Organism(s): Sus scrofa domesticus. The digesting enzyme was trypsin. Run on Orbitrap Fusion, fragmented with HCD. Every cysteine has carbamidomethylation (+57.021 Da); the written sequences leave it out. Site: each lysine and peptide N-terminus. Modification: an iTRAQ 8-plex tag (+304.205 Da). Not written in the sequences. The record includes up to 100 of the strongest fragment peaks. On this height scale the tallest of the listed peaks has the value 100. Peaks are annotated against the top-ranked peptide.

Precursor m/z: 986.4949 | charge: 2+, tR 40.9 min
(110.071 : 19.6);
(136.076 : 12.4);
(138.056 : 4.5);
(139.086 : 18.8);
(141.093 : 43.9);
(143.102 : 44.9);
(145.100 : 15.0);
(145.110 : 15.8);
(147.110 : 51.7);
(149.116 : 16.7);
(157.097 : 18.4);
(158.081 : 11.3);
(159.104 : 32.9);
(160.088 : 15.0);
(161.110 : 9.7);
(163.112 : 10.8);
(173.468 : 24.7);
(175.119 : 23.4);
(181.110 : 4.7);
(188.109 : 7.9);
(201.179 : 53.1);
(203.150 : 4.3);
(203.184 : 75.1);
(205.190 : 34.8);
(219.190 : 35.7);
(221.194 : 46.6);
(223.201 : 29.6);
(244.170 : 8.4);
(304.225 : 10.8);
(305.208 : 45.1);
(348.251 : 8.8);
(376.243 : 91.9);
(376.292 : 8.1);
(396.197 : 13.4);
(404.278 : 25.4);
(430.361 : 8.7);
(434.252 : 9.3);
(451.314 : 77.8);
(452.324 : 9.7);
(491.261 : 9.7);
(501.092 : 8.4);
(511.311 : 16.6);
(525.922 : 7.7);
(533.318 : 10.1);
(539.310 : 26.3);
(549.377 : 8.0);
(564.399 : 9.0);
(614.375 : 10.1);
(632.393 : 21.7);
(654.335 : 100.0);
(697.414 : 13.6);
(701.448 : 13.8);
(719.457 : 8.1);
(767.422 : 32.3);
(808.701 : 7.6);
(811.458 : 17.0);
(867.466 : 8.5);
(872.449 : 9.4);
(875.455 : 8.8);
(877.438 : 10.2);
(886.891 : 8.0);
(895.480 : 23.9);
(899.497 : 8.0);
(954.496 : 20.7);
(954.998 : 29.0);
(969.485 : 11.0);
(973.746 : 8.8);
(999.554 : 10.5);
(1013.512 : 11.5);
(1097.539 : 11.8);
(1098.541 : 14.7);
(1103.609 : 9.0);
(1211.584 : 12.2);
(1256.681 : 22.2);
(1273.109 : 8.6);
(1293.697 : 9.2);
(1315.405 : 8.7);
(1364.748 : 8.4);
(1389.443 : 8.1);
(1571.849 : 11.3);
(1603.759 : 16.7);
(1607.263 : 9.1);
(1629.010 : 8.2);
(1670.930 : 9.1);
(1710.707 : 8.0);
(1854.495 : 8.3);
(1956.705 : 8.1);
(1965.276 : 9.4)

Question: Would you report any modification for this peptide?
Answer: Affirmative: oxidation on M9.

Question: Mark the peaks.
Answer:
* 451.314 = y1
* 614.375 = y2
* 875.455 = y4
* 376.243 = b1
* 539.310 = b2
* 654.335 = b3
* 767.422 = b4
* 895.480 = b5
* 1097.539 = b7
* 1211.584 = b8
* 697.414 = y3-64
* 811.458 = y4-64
* 1013.512 = y6-64
* 348.251 = a1
* 511.311 = a2
* 954.496 = precursor-64^2+
* 136.076 = imm Y
* 305.208 = tag ion
* 954.998 = precursor-64^2+ M+1
* 1098.541 = b7 M+1

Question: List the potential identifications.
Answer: AYDLQSDNM(+15.99)YK
How sure: 99%

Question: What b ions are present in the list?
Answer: b1, b2, b3, b4, b5, b7 and b8.

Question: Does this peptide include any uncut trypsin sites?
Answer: No missed sites.

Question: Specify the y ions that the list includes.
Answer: y1, y2 and y4.

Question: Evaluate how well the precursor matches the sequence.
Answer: The theoretical m/z is 986.5007, which gives an error of -5.9 ppm.